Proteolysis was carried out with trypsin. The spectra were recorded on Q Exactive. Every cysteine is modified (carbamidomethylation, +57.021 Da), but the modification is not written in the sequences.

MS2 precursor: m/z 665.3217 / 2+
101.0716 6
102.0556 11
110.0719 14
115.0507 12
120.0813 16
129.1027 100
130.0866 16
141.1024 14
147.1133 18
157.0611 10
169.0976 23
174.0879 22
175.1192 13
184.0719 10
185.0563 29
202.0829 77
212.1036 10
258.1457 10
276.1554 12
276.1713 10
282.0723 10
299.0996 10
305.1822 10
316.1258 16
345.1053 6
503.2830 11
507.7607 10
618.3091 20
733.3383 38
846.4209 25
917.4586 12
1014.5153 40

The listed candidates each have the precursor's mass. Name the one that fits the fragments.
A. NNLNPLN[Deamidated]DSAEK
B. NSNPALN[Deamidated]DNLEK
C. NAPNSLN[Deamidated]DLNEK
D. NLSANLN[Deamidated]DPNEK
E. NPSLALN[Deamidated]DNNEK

B (NSNPALN[Deamidated]DNLEK). Matched b and y ions per candidate: 2 for A, 11 for B, 6 for C, 2 for D and 3 for E.

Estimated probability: 98%
Annotation:
147.1133: y1+
276.1554: y2+
503.2830: y4+
618.3091: y5+
733.3383: y6+
846.4209: y7+
917.4586: y8+
1014.5153: y9+
507.7607: y9++
202.0829: b2+
316.1258: b3+
129.1027: y1-H2O+
130.0866: y1-NH3+
258.1457: y2-H2O+
184.0719: b2-H2O+
185.0563: b2-NH3+
299.0996: b3-NH3+
174.0879: a2+
141.1024: internal PA-CO
169.0976: internal PA
212.1036: internal NP
345.1053: internal N[Deamidated]DN
102.0556: immonium E